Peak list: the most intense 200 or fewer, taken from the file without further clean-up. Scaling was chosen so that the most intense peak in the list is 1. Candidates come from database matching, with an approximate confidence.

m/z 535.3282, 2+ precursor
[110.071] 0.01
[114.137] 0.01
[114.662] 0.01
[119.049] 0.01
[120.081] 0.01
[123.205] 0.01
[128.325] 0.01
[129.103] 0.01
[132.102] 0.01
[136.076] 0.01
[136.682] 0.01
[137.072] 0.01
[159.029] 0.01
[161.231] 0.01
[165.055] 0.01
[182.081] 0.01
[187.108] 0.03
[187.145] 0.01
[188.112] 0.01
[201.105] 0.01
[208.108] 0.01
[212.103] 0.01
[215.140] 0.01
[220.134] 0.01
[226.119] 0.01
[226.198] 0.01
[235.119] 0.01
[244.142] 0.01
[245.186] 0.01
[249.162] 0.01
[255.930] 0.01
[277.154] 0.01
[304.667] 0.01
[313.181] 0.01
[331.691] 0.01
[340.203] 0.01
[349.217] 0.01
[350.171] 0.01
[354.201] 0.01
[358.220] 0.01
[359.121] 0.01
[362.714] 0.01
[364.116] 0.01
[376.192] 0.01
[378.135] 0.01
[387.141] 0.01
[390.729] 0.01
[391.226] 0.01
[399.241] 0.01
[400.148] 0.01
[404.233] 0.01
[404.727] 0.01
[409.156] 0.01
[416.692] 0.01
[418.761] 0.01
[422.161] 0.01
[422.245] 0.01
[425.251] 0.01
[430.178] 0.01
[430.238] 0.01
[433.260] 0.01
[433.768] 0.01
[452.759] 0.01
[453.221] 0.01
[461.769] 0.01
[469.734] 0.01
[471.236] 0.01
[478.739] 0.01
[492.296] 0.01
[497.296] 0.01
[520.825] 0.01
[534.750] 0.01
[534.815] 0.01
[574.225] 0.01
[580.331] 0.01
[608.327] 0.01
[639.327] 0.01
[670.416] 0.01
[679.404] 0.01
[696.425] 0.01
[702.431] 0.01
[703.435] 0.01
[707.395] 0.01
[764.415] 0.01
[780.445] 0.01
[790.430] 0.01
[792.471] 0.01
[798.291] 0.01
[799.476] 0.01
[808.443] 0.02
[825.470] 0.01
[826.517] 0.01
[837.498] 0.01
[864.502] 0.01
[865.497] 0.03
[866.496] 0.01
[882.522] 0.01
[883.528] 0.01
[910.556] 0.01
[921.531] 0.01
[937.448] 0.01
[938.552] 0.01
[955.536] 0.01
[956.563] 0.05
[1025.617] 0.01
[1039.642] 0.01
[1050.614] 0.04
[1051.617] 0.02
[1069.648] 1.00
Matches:
1) SRRPQVTLL 60%
Observed mass: 1068.642 Da
Annotation:
* 132.102 = y1
* 244.142 = b2
* 245.186 = y2
* 304.667 = b5-NH3++
* 313.181 = b5++
* 354.201 = b6-NH3++
* 362.714 = b6++
* 404.233 = b7-H2O++
* 404.727 = b7-NH3++
* 497.296 = b4
* 608.327 = b5-NH3
* 670.416 = y6
* 707.395 = b6-NH3
* 808.443 = b7-NH3
* 825.470 = b7
* 826.517 = y7
* 910.556 = a8
* 921.531 = b8-NH3
* 938.552 = b8
* 1069.648 = precursor

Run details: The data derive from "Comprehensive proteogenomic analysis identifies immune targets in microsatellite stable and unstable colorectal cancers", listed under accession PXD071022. The sample material stems from Homo sapiens. Sample conditions: material: primary tumor tissue (colon); clinical group: colorectal adenocarcinoma; extract: HLA class I peptides (W6/32 immunoprecipitation). The peptides were not produced by a protease digestion step. The instrument was Orbitrap Ascend.